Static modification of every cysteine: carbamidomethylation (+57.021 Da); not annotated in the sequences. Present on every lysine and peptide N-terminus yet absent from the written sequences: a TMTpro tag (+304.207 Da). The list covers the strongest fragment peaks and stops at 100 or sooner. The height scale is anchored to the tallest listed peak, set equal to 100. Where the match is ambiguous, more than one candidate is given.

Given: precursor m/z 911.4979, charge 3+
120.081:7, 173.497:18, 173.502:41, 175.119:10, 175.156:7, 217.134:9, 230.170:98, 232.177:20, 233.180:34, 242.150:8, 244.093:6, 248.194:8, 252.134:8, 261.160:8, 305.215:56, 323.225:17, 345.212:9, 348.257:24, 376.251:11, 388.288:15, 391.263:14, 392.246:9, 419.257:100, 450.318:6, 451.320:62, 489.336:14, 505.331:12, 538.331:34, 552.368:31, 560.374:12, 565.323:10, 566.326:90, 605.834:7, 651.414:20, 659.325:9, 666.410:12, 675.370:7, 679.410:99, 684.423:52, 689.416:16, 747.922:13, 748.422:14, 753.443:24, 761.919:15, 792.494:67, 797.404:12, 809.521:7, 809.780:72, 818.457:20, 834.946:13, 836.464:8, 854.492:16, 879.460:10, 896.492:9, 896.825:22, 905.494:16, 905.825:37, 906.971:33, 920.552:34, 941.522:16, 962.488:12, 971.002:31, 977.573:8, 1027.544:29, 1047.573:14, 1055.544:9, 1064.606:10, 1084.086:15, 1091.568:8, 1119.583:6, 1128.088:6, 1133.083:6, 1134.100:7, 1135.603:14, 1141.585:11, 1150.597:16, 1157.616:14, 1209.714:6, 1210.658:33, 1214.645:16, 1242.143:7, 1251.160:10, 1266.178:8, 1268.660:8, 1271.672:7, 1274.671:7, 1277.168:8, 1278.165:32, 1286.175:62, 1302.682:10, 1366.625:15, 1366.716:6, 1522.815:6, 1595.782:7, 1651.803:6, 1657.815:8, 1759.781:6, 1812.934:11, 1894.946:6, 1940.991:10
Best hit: NFLLQGSSTNRPTASTSNTK
Probability: 0.99
Chemical formula: C104[13C]14H196N30[15N]4O39
Theoretical neutral mass: 2731.4750 Da
Precursor error: -1.1 ppm
Intensity explained: 52%
Backbone bonds with an ion: 14 of 19
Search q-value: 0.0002
Neutral mass: 2731.472 Da
Residues whose order the peaks leave open: S8-R11, P12-A14
Explained peaks:
* 451.320 = y1 +K
* 552.368 = y2 +T
* 666.410 = y3 +N
* 753.443 = y4 +S
* 854.492 = y5 +T
* 941.522 = y6 +S
* 1210.658 = y9 +PTA
* 605.834 = y9^2+
* 834.946 = y13^2+
* 1812.934 = y15 +GS
* 906.971 = y15^2+
* 1940.991 = y16 +Q
* 971.002 = y16^2+
* 1027.544 = y17^2+ +L
* 1084.086 = y18^2+ +L
* 1157.616 = y19^2+ +F
* 419.257 = b1 +N
* 566.326 = b2 +F
* 679.410 = b3 +L
* 792.494 = b4 +L
* 920.552 = b5 +Q
* 977.573 = b6 +G
* 1064.606 = b7 +S
* 761.919 = b11^2+
* 896.492 = b14^2+ +PTA
* 1141.585 = b19^2+
* 675.370 = y10-17^2+
* 962.488 = y16-17^2+
* 1047.573 = b7-17
* 1133.083 = b19-17^2+
* 391.263 = a1
* 538.331 = a2
* 651.414 = a3
* 905.494 = prec-18^3+
* 905.825 = prec-17^3+
* 242.150 = LQ internal
* 261.160 = FL internal
* 120.081 = F immonium
* 305.215 = cleaved tag

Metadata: Species sampled: Rattus norvegicus. Conditions of this sample: material: whole brain. The sample was digested using trypsin. Instrument = Orbitrap Fusion; fragmentation = HCD.